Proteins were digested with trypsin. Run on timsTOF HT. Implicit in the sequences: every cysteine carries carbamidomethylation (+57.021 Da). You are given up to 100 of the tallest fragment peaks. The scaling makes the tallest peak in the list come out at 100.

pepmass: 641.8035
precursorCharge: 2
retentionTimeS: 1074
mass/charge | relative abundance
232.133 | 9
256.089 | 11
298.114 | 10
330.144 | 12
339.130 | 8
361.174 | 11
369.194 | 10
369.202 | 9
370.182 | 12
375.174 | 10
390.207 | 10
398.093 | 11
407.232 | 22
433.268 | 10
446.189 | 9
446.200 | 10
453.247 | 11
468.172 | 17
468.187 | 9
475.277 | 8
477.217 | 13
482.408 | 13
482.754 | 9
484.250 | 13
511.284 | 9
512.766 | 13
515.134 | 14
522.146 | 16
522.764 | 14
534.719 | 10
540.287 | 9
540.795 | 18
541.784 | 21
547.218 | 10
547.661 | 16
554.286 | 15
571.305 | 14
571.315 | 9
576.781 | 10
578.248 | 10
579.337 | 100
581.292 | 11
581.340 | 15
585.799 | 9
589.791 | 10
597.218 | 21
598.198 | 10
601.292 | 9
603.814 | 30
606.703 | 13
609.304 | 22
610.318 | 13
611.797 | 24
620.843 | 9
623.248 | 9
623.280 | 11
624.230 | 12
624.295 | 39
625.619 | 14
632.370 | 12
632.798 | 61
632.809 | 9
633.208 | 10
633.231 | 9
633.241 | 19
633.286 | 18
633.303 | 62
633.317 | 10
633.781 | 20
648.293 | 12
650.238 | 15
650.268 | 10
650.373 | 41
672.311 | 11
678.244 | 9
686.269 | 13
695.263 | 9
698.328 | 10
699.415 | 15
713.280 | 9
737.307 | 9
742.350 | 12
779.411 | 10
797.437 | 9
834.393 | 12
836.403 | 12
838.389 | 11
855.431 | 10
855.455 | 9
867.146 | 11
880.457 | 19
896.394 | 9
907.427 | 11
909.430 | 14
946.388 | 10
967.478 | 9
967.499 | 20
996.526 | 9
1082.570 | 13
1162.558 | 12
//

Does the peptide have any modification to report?
No, none to report.

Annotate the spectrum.
y3 (369.202), y5 (579.337), y6 (650.373), y7 (779.411), y7²⁺ (390.207), y8 (880.457), y9 (967.499), y9²⁺ (484.250), y10²⁺ (512.766), b6 (633.241), b7-H2O (686.269), b9-H2O (896.394), precursor-H2O²⁺ (632.798), precursor-NH3²⁺ (633.286)

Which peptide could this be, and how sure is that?
EEGSTEAPLGHR
Match confidence: very high

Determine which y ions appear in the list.
y3, y5, y6, y7, y8, y9 and y10.

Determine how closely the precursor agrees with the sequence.
The mass error is -1.9 ppm, as the calculated m/z is 641.8047.